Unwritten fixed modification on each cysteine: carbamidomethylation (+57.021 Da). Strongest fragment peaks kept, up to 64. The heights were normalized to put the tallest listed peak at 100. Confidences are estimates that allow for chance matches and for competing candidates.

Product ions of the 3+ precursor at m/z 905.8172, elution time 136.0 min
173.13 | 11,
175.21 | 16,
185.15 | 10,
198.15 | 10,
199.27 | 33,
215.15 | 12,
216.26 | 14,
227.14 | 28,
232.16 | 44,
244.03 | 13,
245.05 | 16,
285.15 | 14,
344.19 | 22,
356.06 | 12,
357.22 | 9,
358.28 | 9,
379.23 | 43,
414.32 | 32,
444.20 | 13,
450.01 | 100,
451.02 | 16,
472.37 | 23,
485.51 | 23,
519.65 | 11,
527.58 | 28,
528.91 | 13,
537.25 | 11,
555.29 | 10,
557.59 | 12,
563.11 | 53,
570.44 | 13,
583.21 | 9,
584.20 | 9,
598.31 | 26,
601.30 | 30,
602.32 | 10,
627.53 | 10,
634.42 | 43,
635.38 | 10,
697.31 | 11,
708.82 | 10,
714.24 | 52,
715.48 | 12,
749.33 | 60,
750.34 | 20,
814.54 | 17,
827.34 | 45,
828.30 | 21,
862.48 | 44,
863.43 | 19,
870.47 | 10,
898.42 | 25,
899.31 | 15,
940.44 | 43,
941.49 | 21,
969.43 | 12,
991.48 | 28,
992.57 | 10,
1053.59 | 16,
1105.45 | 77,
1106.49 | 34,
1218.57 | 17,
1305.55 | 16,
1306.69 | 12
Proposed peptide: ILPM[Oxidation]VQEILAASGASLNEIDALAFGR (confidence 0.99)
Modified residues: oxidation on M4
Monoisotopic mass: 2714.4313 Da
Matched intensity: 63%
Bond coverage: 17 of 25
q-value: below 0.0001
Measured neutral mass: 2714.430 Da
Residues the ladder does not order: P3-V5, Q6-E7, A10-A14
Peak assignments:
* 175.21 = y1
* 199.27 = a2
* 215.15 = y2-NH3
* 227.14 = b2
* 232.16 = y2
* 379.23 = y3
* 414.32 = b7^2
* 450.01 = y4
* 451.02 = y4+i
* 563.11 = y5
* 570.44 = b5
* 634.42 = y6
* 635.38 = y6+i
* 749.33 = y7
* 750.34 = y7+i
* 827.34 = b7
* 828.30 = b7+i
* 862.48 = y8
* 863.43 = y8+i
* 940.44 = b8
* 941.49 = b8+i
* 991.48 = y9
* 992.57 = y9+i
* 1053.59 = b9
* 1105.45 = y10
* 1106.49 = y10+i
* 1218.57 = y11
* 1305.55 = y12
* 1306.69 = y12+i

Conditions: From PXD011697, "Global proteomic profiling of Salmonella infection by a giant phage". Species: Salmonella phage SPN3US. Sample conditions: material: cells; medium: M9CA medium with glucose. The protease here was trypsin. Recorded on Orbitrap Fusion Lumos. The fragment scans are low resolution (about ±0.5 m/z).